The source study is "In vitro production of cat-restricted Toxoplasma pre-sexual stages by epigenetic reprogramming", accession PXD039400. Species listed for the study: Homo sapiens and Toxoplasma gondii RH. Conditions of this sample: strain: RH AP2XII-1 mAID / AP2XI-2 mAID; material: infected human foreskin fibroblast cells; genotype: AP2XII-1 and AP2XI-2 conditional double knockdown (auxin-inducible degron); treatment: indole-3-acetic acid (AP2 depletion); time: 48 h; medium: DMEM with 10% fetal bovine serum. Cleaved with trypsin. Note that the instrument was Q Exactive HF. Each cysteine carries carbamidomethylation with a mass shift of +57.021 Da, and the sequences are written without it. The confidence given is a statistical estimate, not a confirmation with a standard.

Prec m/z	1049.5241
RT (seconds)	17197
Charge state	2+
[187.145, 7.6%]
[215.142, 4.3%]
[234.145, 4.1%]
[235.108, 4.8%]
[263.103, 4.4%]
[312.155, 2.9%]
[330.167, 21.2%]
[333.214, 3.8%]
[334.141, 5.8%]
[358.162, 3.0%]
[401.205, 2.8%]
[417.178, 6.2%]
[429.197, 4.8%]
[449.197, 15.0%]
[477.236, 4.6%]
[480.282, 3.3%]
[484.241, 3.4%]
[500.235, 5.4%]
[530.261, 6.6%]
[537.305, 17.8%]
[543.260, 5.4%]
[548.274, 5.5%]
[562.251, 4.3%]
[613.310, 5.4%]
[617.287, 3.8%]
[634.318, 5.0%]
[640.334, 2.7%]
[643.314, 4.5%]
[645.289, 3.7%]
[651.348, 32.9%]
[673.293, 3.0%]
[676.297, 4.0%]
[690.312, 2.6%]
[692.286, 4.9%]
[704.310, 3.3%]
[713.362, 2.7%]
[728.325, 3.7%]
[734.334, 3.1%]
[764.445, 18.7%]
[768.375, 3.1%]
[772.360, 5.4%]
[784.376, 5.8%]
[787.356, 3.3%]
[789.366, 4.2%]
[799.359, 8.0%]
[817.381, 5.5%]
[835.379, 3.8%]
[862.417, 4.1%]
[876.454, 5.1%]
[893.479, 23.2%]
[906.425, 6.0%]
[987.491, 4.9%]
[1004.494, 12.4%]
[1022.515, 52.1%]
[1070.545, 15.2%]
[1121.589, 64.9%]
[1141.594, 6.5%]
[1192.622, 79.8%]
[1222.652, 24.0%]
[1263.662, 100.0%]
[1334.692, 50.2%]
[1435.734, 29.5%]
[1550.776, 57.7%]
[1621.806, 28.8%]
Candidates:
- TLDFADTAAAVEEINGFVSK [99%]
PTMs: none; Explained intensity: 76%; Bonds covered: 16 of 19; Protein match: Serine protease inhibitor, putative (BN1205_005670, B6KGP8); Measured neutral mass: 2097.034 Da; Residues whose order the peaks leave open: T1-L2, E13-I14, S19-K20
Marked peaks: y12 1263.662 | y11 1192.622 | y10 1121.589 | y15 1550.776 | y9 1022.515 | y13 1334.692 | y6 651.348 | y14 1435.734 | y16 1621.806 | y8 893.479 | b3 330.167 | y5 537.305 | a2 187.145 | b5-H2O 530.261 | b9 906.425 | int(DFA) 334.141 | b8-H2O 817.381 | b5 548.274 | y8-NH3 876.454 | y6-NH3 634.318 | int(AVEE) 429.197 | int(DF-CO) 235.108 | b4 477.236 | int(DF) 263.103 | b2 215.142 | y2 234.145 | y3 333.214 | b8 835.379 | b6-H2O 645.289 | y4 480.282 | int(VEE) 358.162 | b3-H2O 312.155